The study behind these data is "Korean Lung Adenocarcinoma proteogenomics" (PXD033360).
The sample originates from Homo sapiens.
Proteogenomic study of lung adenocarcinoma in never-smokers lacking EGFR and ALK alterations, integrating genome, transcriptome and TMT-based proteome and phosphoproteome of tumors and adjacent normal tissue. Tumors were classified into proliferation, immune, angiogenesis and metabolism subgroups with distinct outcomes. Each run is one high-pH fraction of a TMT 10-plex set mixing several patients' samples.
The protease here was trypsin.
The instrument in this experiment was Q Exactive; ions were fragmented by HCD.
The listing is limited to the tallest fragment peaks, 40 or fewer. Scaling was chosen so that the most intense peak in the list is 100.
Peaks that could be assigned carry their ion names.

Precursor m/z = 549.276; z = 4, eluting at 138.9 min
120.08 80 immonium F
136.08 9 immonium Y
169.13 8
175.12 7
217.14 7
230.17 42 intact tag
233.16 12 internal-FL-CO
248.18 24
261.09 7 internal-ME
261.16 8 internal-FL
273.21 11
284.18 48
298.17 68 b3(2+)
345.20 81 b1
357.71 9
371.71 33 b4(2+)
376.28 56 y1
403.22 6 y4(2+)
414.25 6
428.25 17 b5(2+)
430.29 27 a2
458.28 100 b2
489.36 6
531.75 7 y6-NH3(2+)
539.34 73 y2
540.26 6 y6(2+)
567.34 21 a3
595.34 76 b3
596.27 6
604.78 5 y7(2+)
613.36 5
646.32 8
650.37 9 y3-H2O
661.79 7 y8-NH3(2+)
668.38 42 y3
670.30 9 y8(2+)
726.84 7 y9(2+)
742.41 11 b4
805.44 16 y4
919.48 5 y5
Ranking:
  (tmt)-DLHFLMEC(cam)NHEYK(tmt)	99%
Modifications: a TMT 6/10/11-plex tag on the N-terminus, carbamidomethylation on C8 and a TMT 6/10/11-plex tag on K13
Monoisotopic mass: 2193.0753 Da
Matched intensity: 85%
Bonds covered: 12 of 12
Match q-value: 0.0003
Species: Homo sapiens
Neutral mass: 2193.075 Da
Order not fixed by the main ion series: none